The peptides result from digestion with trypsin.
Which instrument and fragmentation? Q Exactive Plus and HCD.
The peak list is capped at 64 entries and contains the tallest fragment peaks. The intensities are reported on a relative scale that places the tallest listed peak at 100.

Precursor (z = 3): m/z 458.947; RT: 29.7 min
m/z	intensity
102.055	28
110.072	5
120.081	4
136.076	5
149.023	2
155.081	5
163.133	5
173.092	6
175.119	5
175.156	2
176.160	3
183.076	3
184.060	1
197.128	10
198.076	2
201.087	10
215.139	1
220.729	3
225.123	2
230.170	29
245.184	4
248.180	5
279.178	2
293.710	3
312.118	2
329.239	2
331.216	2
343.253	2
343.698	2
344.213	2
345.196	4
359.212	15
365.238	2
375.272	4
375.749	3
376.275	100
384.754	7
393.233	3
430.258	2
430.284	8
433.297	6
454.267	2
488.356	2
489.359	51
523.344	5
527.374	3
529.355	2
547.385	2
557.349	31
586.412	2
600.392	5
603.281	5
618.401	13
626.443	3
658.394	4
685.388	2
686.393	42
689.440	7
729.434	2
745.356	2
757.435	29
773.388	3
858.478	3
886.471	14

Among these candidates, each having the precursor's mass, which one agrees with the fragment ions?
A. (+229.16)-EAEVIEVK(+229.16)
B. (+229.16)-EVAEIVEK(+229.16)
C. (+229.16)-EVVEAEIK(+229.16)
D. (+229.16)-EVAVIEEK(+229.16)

Candidate C, (+229.16)-EVVEAEIK(+229.16).

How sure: near certain, 99%
Annotated peaks: 376.275 -> y1 | 489.359 -> y2 | 245.184 -> y2^2+ | 618.401 -> y3 | 689.440 -> y4 | 359.212 -> b1 | 557.349 -> b3 | 686.393 -> b4 | 757.435 -> b5 | 886.471 -> b6 | 600.392 -> y3-H2O | 331.216 -> a1 | 430.284 -> a2 | 529.355 -> a3 | 658.394 -> a4 | 729.434 -> a5 | 858.478 -> a6 | 173.092 -> EA-CO internal | 183.076 -> EA-H2O internal | 201.087 -> EA internal | 102.055 -> immonium E | 230.170 -> whole tag